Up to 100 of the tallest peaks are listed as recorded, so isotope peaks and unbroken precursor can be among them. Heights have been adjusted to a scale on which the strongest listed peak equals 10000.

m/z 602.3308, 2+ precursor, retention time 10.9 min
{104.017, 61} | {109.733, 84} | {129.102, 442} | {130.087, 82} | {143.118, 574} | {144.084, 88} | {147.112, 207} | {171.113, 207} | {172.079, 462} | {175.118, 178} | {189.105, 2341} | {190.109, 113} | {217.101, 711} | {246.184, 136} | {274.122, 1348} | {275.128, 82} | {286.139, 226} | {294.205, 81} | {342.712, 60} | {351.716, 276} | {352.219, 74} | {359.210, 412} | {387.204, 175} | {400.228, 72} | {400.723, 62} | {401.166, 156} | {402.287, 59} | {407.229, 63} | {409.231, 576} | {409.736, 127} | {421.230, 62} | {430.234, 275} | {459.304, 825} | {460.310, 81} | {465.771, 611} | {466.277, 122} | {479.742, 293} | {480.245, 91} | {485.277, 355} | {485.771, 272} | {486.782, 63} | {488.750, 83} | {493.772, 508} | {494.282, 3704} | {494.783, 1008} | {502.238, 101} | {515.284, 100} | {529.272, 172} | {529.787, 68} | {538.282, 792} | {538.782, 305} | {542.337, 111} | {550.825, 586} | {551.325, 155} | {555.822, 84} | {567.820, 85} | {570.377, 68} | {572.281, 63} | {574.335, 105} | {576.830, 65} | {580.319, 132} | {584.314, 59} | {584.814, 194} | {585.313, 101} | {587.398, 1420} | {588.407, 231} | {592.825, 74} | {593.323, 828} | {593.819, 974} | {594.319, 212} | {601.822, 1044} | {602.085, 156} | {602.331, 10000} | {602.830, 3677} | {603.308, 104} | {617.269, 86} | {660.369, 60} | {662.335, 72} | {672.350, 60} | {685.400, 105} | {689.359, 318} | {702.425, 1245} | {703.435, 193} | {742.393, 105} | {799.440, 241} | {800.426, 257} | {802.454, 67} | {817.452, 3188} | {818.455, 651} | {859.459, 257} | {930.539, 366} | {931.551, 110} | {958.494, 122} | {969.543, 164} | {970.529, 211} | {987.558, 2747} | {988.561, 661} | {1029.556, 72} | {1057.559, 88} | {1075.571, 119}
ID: CIGIDDKGRVK
Match confidence: 0.99
PTMs: none
Calculated monoisotopic mass: 1202.6441 Da
Mass error: +2.4 ppm
Matched intensity: 86%
Bonds covered: 10 of 10
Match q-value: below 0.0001
Protein match: Polyribonucleotide nucleotidyltransferase (pnp, B2UNA9)
Residues: 682-692
Measured neutral mass: 1202.647 Da
Residues whose order the peaks leave open: none
Peak identities:
602.331	parent 2+
494.282	y9 2+
602.830	parent 2+ isotope
817.452	y7
987.558	y9
189.105	a2
587.398	y5
274.122	b3
702.425	y6
494.783	y9 2+ isotope
593.819	parent-NH3 2+
593.323	parent-H2O 2+
459.304	y4
217.101	b2
988.561	y9 isotope
818.455	y7 isotope
465.771	y8 2+
550.825	y10 2+
409.231	y7 2+
143.118	int(IG-CO)
129.102	y1-H2O
359.210	a4
930.539	y8
485.277	y9-H2O 2+
479.742	b9 2+
351.716	y6 2+
485.771	y9-NH3 2+
800.426	y7-NH3
799.440	y7-H2O
588.407	y5 isotope
286.139	int(GID)
594.319	parent-NH3 2+ isotope
970.529	y9-NH3
147.112	y1
171.113	int(IG)
387.204	b4
529.272	b10 2+
969.543	y9-H2O
401.166	int(GIDD)
551.325	y10 2+ isotope
246.184	y2
409.736	y7 2+ isotope
466.277	y8 2+ isotope
190.109	a2 isotope
931.551	y8 isotope
685.400	y6-NH3
502.238	b5
480.245	b9 2+ isotope
275.128	b3 isotope
130.087	y1-NH3
460.310	y4 isotope
294.205	y5 2+
352.219	y6 2+ isotope
400.228	y7-H2O 2+
570.377	y5-NH3
342.712	y6-H2O 2+
402.287	y3

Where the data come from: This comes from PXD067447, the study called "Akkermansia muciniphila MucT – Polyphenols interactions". In terms of species, the sample is from Akkermansia muciniphila ATCC BAA-835. Sample details: strain: MucT (ATCC BAA-835); material: cells; medium: basal medium; treatment: vehicle control; time: 21 h. Digestion was done with trypsin. Fragment spectra were generated by HCD and measured on Orbitrap Exploris 480.